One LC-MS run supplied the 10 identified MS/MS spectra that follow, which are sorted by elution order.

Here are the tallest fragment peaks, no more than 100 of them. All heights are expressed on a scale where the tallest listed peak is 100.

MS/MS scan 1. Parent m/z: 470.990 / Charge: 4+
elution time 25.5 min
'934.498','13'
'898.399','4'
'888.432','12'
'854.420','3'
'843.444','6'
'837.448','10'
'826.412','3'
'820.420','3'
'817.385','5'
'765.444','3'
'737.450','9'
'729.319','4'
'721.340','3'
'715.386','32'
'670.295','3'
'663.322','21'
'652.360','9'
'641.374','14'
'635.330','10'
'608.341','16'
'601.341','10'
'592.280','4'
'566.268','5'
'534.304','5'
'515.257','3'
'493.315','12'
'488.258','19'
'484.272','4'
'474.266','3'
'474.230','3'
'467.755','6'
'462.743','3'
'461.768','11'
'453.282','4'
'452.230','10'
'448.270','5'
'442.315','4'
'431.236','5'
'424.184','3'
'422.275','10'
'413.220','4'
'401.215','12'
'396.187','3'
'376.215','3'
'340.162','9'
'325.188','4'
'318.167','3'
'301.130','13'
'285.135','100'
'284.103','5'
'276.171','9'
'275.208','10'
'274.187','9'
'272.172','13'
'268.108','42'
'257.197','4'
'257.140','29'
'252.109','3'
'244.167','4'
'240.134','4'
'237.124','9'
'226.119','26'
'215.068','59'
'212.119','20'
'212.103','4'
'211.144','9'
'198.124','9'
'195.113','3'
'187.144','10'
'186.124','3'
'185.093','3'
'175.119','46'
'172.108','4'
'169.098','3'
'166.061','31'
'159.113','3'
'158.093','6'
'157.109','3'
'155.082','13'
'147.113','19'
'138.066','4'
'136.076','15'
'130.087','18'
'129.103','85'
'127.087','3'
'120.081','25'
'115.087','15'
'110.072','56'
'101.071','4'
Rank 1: FHPDKNHAPGATDAFKK - 99%
Peaks accounted for: 110.07 (imm H), 120.08 (imm F), 129.10 (y1-H2O), 130.09 (y1-NH3), 147.11 (y1), 226.12 (internal APG), 257.14 (a2), 257.20 (y2-H2O), 275.21 (y2), 285.14 (b2), 422.28 (y3), 467.76 (y9(2+)), 474.23 (b8(2+)), 493.32 (y4), 608.34 (y5), 663.32 (internal PDKNHA), 721.34 (b6-H2O), 820.42 (y8-NH3), 837.45 (y8), 934.50 (y9)

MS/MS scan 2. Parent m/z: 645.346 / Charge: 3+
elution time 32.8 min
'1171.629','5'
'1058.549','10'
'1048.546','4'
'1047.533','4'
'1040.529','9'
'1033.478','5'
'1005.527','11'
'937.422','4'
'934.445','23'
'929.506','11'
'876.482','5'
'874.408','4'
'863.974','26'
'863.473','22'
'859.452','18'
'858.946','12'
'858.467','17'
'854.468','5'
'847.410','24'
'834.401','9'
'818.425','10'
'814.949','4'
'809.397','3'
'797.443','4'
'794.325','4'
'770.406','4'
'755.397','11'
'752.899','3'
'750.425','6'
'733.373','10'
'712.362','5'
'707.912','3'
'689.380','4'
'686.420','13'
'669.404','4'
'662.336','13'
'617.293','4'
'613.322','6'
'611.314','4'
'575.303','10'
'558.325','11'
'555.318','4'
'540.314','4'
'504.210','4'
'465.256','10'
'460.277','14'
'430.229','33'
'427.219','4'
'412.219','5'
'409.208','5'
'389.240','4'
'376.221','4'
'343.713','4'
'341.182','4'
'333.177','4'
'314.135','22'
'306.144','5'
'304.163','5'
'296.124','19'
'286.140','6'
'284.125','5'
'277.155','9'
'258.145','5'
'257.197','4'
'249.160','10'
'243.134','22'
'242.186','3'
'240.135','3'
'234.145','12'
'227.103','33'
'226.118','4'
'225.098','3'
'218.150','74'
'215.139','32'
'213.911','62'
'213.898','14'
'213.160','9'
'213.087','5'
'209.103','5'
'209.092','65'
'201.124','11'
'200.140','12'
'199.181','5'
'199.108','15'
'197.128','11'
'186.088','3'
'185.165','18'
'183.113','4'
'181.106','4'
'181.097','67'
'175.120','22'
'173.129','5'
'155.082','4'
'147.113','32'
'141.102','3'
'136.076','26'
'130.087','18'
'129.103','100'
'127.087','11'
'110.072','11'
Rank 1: (pyro)-QPPESLKLEAGDKKPDAK - 99%
Peaks accounted for: 129.10 (y1-H2O), 130.09 (y1-NH3), 147.11 (y1), 181.10 (a2), 200.14 (y2-H2O), 201.12 (y2-NH3), 209.09 (b2), 218.15 (y2), 284.13 (internal PDA), 296.12 (internal PES-H2O), 306.14 (b3), 314.14 (internal PES), 333.18 (y3), 341.18 (internal KPD), 343.71 (y6(2+)), 412.22 (y4-H2O), 427.22 (internal PESL), 430.23 (y4), 465.26 (y9(2+)), 504.21 (b5-H2O), 540.31 (y5-H2O), 555.32 (internal PESLK), 558.33 (y5), 617.29 (b6-H2O), 686.42 (y6), 750.43 (y14(2+)), 752.90 (b14(2+)), 814.95 (y15(2+)), 854.47 (y16-H2O(2+)), 858.47 (y8), 858.95 (b16(2+)), 859.45 (b8-NH3), 863.47 (y16(2+)), 863.97 (y16(2+) 13C), 876.48 (b8), 929.51 (y9), 1005.53 (b9), 1040.53 (y10-H2O), 1058.55 (y10), 1171.63 (y11)

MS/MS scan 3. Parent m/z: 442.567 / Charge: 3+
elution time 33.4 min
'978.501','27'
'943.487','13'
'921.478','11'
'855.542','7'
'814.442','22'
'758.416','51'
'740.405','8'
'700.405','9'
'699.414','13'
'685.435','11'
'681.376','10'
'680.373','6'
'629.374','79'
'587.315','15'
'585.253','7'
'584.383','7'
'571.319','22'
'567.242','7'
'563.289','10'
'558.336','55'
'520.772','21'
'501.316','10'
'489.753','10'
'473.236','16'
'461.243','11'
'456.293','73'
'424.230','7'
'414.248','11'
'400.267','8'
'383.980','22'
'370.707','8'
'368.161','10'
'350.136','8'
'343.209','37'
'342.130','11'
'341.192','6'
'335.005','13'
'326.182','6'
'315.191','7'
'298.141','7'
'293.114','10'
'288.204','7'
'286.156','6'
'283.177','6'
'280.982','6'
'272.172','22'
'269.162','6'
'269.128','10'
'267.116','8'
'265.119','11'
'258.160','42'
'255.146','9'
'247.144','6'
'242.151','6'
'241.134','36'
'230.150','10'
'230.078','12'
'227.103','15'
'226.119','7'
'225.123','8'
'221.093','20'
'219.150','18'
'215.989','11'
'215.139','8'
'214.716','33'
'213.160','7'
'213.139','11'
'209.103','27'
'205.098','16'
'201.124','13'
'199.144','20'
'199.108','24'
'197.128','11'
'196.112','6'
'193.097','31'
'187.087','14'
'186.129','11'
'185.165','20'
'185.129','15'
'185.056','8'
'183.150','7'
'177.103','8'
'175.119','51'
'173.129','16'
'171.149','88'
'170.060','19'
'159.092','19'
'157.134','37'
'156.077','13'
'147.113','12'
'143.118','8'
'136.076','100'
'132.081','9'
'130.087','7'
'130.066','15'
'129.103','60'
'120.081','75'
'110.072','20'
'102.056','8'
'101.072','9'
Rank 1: ISFGYNLQAQGK - 90%
Peaks accounted for: 101.07 (imm Q), 120.08 (imm F), 129.10 (y1-H2O), 130.09 (y1-NH3), 136.08 (imm Y), 147.11 (y1), 173.13 (a2), 201.12 (b2), 461.24 (y8(2+)), 489.75 (y9(2+)), 563.29 (y10(2+)), 758.42 (y7), 921.48 (y8), 978.50 (y9)

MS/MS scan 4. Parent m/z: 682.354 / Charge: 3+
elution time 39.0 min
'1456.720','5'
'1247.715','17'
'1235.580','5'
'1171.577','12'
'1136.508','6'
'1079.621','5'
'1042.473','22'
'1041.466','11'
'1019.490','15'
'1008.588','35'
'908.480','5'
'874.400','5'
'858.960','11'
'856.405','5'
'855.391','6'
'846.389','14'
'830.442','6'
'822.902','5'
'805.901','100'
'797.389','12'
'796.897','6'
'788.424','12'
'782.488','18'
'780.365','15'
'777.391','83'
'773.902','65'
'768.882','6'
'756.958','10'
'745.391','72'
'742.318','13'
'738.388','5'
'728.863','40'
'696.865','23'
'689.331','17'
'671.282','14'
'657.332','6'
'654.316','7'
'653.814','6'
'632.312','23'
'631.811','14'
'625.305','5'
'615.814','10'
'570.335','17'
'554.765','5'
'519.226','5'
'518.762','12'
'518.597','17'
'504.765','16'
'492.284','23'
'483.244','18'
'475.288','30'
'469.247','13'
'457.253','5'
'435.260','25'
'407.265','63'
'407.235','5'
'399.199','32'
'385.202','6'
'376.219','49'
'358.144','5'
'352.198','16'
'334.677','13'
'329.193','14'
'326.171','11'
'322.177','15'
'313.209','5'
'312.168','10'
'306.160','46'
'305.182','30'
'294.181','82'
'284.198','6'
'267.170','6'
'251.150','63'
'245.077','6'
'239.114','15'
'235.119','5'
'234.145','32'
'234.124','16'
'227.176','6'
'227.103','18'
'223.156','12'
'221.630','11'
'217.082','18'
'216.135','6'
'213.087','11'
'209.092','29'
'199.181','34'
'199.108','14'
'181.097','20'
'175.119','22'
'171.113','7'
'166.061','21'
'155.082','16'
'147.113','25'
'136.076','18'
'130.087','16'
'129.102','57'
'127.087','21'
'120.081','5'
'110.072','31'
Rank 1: (pyro)-QPLLGPPESM(ox)REHVVAASK - 99%
Peaks accounted for: 110.07 (imm H), 129.10 (y1-H2O), 130.09 (y1-NH3), 147.11 (y1), 181.10 (a2), 209.09 (b2), 216.14 (y2-H2O), 234.15 (y2), 284.20 (internal LLG), 294.18 (a3), 305.18 (y3), 322.18 (b3), 376.22 (y4), 407.27 (a4), 435.26 (b4), 475.29 (y5), 492.28 (b5), 615.81 (y11(2+)), 696.87 (y13-CH4SO(2+)), 728.86 (y13(2+)), 745.39 (y14-CH4SO(2+)), 768.88 (y14-NH3(2+)), 773.90 (y15-CH4SO(2+)), 777.39 (y14(2+)), 796.90 (y15-H2O(2+)), 797.39 (y15-NH3(2+)), 805.90 (y15(2+)), 1456.72 (y13)
Probable second peptide in the scan: RREPEEPAAPEVLLQPGR, charge 3, m/z 682.04; its peaks: 175.12 (y1), 313.21 (b2), 329.19 (y3), 457.25 (y4), 570.34 (y5), 782.49 (y7), 1008.59 (y9), 1079.62 (y10), 1247.72 (y12)

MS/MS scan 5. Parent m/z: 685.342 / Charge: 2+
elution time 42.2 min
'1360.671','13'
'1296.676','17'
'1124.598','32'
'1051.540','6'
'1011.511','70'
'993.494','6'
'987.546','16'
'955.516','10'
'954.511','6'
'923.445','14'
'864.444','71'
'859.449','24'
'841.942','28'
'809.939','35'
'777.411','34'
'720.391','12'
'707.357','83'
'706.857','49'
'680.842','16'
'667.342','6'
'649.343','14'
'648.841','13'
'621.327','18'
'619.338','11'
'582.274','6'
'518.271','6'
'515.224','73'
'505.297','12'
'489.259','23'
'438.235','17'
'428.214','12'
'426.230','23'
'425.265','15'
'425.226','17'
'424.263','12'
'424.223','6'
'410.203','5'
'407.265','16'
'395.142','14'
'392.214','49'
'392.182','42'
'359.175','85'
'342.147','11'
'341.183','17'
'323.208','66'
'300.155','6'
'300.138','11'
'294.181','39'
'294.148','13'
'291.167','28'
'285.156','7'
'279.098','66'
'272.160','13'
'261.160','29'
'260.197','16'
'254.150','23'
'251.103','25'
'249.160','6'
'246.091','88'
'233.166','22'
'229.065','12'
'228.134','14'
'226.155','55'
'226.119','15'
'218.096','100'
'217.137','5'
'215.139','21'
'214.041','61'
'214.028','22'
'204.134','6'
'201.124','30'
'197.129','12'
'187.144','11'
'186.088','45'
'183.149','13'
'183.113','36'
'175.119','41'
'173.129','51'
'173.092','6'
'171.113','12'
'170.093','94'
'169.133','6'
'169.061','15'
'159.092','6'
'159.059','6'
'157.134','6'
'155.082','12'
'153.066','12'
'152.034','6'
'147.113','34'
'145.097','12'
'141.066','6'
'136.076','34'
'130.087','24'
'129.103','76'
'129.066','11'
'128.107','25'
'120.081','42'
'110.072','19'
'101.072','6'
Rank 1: NMLFSGTNITSGK - 99%
Peaks accounted for: 120.08 (imm F), 129.10 (y1-H2O), 130.09 (y1-NH3), 147.11 (y1), 204.13 (y2), 218.10 (a2), 229.07 (b2-NH3), 246.09 (b2), 291.17 (y3), 342.15 (b3-NH3), 359.18 (b3), 392.21 (y4), 505.30 (y5), 619.34 (y6), 720.39 (y7), 777.41 (y8), 864.44 (y9), 993.49 (y10-H2O), 1011.51 (y10), 1124.60 (y11)

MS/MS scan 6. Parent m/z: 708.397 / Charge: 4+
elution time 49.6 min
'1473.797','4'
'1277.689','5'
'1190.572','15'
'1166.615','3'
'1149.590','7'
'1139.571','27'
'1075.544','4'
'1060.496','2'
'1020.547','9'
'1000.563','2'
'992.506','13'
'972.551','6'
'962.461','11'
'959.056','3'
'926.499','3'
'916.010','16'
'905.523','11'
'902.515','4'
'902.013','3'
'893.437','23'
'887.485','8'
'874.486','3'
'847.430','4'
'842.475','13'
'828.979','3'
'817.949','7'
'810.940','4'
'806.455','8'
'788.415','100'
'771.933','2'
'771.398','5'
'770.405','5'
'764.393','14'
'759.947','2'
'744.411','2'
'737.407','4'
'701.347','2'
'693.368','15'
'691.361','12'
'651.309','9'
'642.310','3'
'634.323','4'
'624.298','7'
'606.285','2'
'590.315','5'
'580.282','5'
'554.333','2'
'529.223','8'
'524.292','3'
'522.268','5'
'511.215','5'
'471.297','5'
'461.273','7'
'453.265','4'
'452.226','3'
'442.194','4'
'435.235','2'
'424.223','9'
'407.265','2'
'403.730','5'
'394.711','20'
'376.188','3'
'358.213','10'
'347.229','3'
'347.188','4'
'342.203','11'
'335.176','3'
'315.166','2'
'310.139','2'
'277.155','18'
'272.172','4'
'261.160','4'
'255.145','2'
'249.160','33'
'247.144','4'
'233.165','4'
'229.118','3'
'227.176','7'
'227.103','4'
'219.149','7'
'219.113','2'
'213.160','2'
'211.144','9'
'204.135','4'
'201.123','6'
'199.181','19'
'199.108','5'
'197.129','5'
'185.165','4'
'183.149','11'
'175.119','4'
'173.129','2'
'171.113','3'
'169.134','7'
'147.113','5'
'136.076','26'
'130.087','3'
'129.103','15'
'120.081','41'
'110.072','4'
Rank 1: KGEHQILVDEKPVPIFLVPTENSIK - 99%
Peaks accounted for: 110.07 (imm H), 120.08 (imm F), 129.10 (y1-H2O), 130.09 (y1-NH3), 147.11 (y1), 169.13 (internal PV-CO), 171.11 (internal PT-CO), 173.13 (internal SI-CO), 183.15 (internal PI-CO), 185.17 (internal LV-CO), 197.13 (internal PV), 199.11 (internal PT), 201.12 (internal SI), 211.14 (internal PI), 213.16 (internal LV), 233.17 (internal IF-CO), 261.16 (internal IF), 315.17 (b3), 347.19 (b6(2+)), 347.23 (y3), 358.21 (internal PIF), 394.71 (y7(2+)), 403.73 (b7(2+)), 407.27 (internal PVPI), 442.19 (internal PTEN), 452.23 (b4), 453.27 (b8(2+)), 461.27 (y4), 471.30 (internal PIFL), 524.29 (b14(3+)), 529.22 (internal PTENS), 554.33 (internal PVPIF), 580.28 (b5), 590.32 (y5), 642.31 (internal PTENSI), 691.36 (y6), 693.37 (b6), 737.41 (b13(2+)), 770.41 (y7-H2O), 788.42 (y7), 806.46 (b7), 842.48 (b15(2+)), 887.49 (y8), 905.52 (b8), 916.01 (b16(2+)), 972.55 (b17(2+)), 1000.56 (y9), 1020.55 (b9), 1149.59 (b10), 1277.69 (b11), 1473.80 (b13)
Probable second peptide in the scan: ILDIDNVDLAMGK, charge 2, m/z 708.87; its peaks: 204.14 (y2), 227.18 (b2), 335.18 (y3), 342.20 (b3), 634.32 (y6), 847.43 (y8), 962.46 (y9), 1075.54 (y10), 1190.57 (y11)

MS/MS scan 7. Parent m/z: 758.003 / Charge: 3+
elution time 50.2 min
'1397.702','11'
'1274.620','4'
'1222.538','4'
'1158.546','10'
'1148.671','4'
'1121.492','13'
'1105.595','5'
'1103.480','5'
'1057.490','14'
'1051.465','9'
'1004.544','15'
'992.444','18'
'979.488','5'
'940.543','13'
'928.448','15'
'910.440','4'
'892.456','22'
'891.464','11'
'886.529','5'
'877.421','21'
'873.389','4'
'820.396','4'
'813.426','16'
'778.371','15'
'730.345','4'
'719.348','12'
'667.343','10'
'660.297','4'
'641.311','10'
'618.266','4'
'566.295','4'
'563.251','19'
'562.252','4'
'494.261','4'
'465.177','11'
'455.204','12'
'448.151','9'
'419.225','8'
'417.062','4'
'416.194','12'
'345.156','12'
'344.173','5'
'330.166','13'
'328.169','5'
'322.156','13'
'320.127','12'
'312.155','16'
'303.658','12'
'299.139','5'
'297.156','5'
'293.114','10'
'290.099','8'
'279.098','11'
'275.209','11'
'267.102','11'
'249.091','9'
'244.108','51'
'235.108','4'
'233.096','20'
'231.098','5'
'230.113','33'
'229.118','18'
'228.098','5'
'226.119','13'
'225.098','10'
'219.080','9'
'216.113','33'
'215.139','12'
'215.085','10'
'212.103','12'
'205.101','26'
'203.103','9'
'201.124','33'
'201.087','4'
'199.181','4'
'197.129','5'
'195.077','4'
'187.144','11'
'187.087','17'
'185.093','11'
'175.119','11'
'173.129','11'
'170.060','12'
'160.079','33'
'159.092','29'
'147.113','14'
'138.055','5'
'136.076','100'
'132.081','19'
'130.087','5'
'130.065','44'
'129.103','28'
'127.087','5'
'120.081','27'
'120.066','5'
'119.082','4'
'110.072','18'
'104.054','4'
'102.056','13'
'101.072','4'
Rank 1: GWTQWYDLTEDGTRPQAM(ox)T - 99%
Peaks accounted for: 101.07 (imm Q), 102.06 (y1-H2O), 104.05 (imm M), 120.07 (y1), 136.08 (imm Y), 159.09 (imm W), 203.10 (y2-CH4SO), 216.11 (a2), 244.11 (b2), 249.09 (y2-H2O), 267.10 (y2), 297.16 (internal PQA), 312.16 (internal DLT-H2O), 320.13 (y3-H2O), 330.17 (internal DLT), 345.16 (b3), 416.19 (internal WTQ), 455.20 (b4-H2O), 465.18 (internal WYD), 563.25 (y5), 719.35 (y6), 813.43 (y8-CH4SO), 820.40 (y7), 877.42 (y8), 928.45 (y9-CH4SO), 992.44 (y9), 1057.49 (y10-CH4SO), 1103.48 (y10-H2O), 1121.49 (y10), 1158.55 (y11-CH4SO), 1222.54 (y11)

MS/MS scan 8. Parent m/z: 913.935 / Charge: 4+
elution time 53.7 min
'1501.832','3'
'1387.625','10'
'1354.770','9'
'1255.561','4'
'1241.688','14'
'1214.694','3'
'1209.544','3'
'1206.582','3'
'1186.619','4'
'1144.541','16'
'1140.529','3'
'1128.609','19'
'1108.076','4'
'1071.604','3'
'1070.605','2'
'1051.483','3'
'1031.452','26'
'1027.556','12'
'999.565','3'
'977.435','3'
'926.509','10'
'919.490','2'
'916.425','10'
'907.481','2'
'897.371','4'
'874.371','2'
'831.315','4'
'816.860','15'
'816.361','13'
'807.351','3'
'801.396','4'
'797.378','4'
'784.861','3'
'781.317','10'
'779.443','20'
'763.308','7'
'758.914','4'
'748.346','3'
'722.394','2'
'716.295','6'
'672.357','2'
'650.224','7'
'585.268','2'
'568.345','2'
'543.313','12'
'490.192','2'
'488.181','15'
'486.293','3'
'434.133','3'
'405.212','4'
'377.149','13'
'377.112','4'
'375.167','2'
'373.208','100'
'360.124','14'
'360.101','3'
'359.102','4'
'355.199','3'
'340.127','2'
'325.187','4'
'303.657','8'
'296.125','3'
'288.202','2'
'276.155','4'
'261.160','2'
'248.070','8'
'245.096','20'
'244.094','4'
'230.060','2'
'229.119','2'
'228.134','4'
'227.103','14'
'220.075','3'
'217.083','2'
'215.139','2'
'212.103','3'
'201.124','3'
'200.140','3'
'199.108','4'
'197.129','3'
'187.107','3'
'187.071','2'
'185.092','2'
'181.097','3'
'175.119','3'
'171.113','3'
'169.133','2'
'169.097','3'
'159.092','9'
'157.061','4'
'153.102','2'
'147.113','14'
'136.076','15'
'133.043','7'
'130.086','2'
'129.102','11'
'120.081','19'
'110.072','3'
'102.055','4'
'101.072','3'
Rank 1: C(cam)SEGSFLLTTFPRPVTVEPM(ox)DQLDDEEGLPEK - 99%
Peaks accounted for: 101.07 (imm Q), 102.06 (imm E), 120.08 (imm F), 129.10 (y1-H2O), 130.09 (y1-NH3), 133.04 (a1), 147.11 (y1), 169.13 (internal PV-CO), 171.11 (internal GL), 187.07 (internal EG), 187.11 (y3(2+)), 197.13 (internal PV), 199.11 (internal EP-CO), 201.12 (internal VT), 215.14 (internal LT), 217.08 (internal SE), 220.08 (a2), 227.10 (internal EP), 229.12 (internal VE), 230.06 (b2-H2O), 244.09 (internal DQ), 245.10 (internal PM(ox)), 248.07 (b2), 261.16 (internal FL), 276.16 (y2), 355.20 (y3-H2O), 359.10 (b3-H2O), 360.10 (internal DDE), 360.12 (internal PM(ox)D), 373.21 (y3), 377.11 (b3), 405.21 (internal GSFL), 434.13 (b4), 486.29 (y4), 488.18 (internal PM(ox)DQ), 543.31 (y5), 650.22 (b6-H2O), 672.36 (y6), 716.30 (internal PM(ox)DQLD), 763.31 (b7-H2O), 781.32 (b7), 801.40 (y7), 807.35 (y14-H2O(2+)), 816.36 (y14(2+)), 816.86 (y14(2+) 13C), 916.43 (y8), 977.44 (b9-H2O), 1031.45 (y9), 1144.54 (y10), 1255.56 (y11-NH3), 1387.63 (y12)

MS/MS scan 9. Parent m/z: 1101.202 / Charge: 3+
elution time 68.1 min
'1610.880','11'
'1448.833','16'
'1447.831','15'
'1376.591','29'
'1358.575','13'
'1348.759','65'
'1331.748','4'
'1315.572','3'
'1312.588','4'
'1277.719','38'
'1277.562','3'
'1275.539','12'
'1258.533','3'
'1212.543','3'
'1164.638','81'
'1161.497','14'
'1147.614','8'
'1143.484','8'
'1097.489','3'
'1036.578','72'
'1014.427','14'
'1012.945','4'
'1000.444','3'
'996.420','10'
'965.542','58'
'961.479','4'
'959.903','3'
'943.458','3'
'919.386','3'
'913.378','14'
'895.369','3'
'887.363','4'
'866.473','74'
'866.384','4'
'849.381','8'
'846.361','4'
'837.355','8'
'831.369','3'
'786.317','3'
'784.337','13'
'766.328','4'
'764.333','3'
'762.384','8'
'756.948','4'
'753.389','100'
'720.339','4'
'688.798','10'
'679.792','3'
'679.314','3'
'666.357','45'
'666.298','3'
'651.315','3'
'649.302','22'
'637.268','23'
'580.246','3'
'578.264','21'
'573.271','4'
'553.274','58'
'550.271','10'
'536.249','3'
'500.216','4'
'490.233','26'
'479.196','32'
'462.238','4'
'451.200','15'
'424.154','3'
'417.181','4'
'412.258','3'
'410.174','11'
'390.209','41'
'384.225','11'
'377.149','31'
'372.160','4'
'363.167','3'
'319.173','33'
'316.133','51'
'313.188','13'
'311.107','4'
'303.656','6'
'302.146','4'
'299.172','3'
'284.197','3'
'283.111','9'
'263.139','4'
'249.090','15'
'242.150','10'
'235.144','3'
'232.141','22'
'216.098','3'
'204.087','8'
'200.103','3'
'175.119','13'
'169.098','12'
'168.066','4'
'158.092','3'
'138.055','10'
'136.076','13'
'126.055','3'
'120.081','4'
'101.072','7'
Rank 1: MTQIMFETFSC(cam)PAMYVSIQAVLSLYASGR - 90%
Peaks accounted for: 101.07 (imm Q), 120.08 (imm F), 136.08 (imm Y), 158.09 (y1-NH3), 169.10 (internal PA), 175.12 (y1), 200.10 (internal QA), 216.10 (internal ASG), 232.14 (y2), 235.14 (internal YV-CO), 242.15 (internal QI), 263.14 (internal YV), 284.20 (internal AVL), 299.17 (internal QAV), 302.15 (y3-NH3), 313.19 (internal IQA), 319.17 (y3), 390.21 (y4), 412.26 (internal IQAV), 536.25 (y5-NH3), 553.27 (y5), 649.30 (internal PAMYVS), 666.36 (y6), 753.39 (y7), 866.47 (y8), 965.54 (y9), 1036.58 (y10), 1147.61 (y11-NH3), 1164.64 (y11), 1277.72 (y12)

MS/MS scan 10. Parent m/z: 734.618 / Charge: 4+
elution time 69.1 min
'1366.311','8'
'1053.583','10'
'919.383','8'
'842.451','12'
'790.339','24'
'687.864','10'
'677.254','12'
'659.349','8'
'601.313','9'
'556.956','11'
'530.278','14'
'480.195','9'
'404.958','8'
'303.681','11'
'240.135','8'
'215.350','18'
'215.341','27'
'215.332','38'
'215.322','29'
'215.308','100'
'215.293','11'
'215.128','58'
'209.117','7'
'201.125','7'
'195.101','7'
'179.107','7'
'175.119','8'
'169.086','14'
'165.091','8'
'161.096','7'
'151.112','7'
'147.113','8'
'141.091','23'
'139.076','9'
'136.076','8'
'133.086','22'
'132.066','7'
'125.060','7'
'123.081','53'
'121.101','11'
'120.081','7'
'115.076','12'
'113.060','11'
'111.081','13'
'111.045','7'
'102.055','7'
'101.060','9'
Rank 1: ADTM(ox)QNIESTIVELGSIFQQLAHM(ox)VK - 90%
Peaks accounted for: 102.06 (imm E), 120.08 (imm F), 147.11 (y1), 530.28 (y4), 601.31 (y5), 659.35 (y11(2+)), 677.25 (b6), 687.86 (y12(2+)), 790.34 (b7), 842.45 (y7), 919.38 (b8), 1053.58 (y9-CH4SO)

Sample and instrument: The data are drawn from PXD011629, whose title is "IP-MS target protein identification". Conditions of this sample: material: SDS-PAGE gel band of immunoprecipitate; treatment: immunoprecipitation with monoclonal antibody; extract: antibody pull-down, in-gel digest. The peptides come from proteins digested with trypsin. The data were collected using HCD fragmentation.